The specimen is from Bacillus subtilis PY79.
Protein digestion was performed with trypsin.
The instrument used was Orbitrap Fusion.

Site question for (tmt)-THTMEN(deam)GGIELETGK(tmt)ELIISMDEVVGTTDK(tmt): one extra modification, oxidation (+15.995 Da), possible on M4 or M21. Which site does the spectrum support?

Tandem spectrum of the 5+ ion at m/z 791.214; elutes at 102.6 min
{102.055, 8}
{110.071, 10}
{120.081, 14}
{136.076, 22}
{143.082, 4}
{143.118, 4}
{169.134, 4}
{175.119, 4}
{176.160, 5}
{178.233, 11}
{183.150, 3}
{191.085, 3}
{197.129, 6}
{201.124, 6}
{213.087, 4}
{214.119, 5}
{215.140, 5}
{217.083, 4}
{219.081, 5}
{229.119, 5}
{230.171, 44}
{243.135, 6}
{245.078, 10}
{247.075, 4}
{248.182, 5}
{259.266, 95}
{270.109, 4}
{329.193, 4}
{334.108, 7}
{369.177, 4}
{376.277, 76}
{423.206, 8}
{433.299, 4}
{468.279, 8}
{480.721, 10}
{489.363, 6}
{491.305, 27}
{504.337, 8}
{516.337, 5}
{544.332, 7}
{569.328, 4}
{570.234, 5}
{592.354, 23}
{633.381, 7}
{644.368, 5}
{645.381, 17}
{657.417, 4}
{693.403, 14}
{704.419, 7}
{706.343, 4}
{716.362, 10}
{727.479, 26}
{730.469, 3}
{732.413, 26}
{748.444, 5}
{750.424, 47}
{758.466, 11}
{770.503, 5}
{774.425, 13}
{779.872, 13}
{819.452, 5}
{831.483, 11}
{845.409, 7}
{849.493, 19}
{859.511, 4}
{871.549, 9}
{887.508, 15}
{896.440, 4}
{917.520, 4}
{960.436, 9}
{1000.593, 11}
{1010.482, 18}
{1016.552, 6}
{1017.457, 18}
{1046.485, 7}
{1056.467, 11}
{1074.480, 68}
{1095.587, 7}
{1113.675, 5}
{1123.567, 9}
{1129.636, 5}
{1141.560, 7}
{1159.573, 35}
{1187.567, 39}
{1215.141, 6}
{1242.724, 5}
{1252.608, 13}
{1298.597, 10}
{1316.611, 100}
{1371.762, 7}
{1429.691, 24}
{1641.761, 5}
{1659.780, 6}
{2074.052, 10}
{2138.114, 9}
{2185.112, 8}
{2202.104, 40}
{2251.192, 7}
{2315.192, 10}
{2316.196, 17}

On the basis of b8 at 1074.480, b9 at 1187.567 and b10 at 1316.611, the site that fits is M4, not M21. The modification lies on M4, hence (tmt)-THTM(ox)EN(deam)GGIELETGK(tmt)ELIISMDEVVGTTDK(tmt).

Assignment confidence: 0.99
Identified fragments:
b10	1316.611
y1	376.277
b8	1074.480
y5	750.424
intact tag	230.171
b9	1187.567
a9	1159.573
y2	491.305
y5-H2O	732.413
b11	1429.691
y3	592.354
y6	849.493
b7	1017.457
b8-CH4SO	1010.482
int. ETGK(tmt)	645.381
b17	2316.196
y4	693.403
b12(2+)	779.872
b10-CH4SO	1252.608
y6-H2O	831.483
b8-H2O	1056.467
b10-H2O	1298.597
int. EN(deam)	245.078
b4	716.362
imm H	110.071
b15	2074.052
b6(2+)	480.721
b6	960.436
b9-CH4SO	1123.567
b5(2+)	423.206
b2	468.279
b16-H2O	2185.112
imm E	102.055
int. SMD	334.108
b5	845.409
int. GK(tmt)E	544.332
a8	1046.485
int. IS	201.124
b18(2+)	1215.141
int. IE	243.135
b13	1659.780
b13-H2O	1641.761
int. IE-CO	215.140
int. EV	229.119
int. TGK(tmt)	516.337
int. SM	219.081
int. GK(tmt)EL	657.417
b3	569.328
int. TD	217.083
b6-CH4SO	896.440
int. MD	247.075
b11-H2O(2+)	706.343
int. SM-CO	191.085